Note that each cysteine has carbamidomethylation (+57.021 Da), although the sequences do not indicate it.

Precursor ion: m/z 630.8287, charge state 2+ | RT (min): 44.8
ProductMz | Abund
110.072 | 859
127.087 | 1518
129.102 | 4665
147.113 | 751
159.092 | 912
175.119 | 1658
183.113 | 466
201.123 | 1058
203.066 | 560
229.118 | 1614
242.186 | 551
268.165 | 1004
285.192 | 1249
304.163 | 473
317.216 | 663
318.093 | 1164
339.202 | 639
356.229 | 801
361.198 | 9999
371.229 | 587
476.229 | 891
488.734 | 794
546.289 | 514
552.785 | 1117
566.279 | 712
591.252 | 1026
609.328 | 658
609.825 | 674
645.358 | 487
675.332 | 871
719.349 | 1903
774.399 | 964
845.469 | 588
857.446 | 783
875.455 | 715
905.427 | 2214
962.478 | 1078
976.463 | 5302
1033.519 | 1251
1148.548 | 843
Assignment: (+43.01)-IKAWKDDWR (prob. 0.45) / IK(+43.01)AWKDDWR (prob. 0.35) / other (prob. 0.20)
The peaks do not settle the modification site.
Fragment matches (best match): [(129.102, "a1"), (159.092, "Imm-W"), (175.119, "y1"), (268.165, "b2-17"), (285.192, "b2"), (339.202, "b3-17"), (356.229, "b3"), (361.198, "y2"), (476.229, "y3"), (488.734, "y7(2+)"), (552.785, "y8(2+)"), (591.252, "y4"), (719.349, "y5"), (905.427, "y6"), (976.463, "y7")]

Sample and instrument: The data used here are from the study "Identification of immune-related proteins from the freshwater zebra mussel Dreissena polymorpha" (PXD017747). organism=Dreissena polymorpha. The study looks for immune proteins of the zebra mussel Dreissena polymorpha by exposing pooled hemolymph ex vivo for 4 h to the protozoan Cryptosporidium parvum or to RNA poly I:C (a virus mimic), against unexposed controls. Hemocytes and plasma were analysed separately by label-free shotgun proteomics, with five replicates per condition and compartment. Protease used: trypsin. Instrument used: Q Exactive HF.